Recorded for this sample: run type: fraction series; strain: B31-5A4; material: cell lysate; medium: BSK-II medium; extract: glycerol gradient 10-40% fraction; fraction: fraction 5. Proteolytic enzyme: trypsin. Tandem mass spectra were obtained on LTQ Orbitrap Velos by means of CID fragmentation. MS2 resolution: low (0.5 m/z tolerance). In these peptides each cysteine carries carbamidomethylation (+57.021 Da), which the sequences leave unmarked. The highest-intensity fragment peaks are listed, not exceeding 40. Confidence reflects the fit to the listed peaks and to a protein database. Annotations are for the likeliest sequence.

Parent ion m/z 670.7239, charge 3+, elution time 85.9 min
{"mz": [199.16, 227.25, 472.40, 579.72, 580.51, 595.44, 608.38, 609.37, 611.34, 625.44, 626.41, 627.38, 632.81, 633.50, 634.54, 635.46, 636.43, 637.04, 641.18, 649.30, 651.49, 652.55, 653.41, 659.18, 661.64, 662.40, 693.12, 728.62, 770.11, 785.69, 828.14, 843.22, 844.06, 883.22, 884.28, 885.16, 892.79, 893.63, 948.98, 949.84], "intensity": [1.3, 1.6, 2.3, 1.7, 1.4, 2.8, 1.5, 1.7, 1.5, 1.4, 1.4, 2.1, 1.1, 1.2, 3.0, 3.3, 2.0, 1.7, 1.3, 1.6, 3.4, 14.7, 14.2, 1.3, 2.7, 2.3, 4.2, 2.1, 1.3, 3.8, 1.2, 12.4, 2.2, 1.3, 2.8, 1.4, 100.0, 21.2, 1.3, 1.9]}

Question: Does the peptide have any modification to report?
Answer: No reportable modification.

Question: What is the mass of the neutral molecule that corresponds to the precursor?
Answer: 2009.150 Da, found by subtracting 1.00728 from the m/z and multiplying the difference by 3.

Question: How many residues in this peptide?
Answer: The peptide is 18 residues long.

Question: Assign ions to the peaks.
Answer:
472.40 → y4
693.12 → y12++
728.62 → y13++
785.69 → y14++
843.22 → y15++
892.79 → y16++
595.44 → y16+++

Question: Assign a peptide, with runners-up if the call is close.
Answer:
1. IIVDNALINDEKSILLAR (confidence 99%)

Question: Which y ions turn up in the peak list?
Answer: y4, y12, y13, y14, y15 and y16.

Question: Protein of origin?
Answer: Ribonuclease Y (rny, O51457), residues 462 to 479.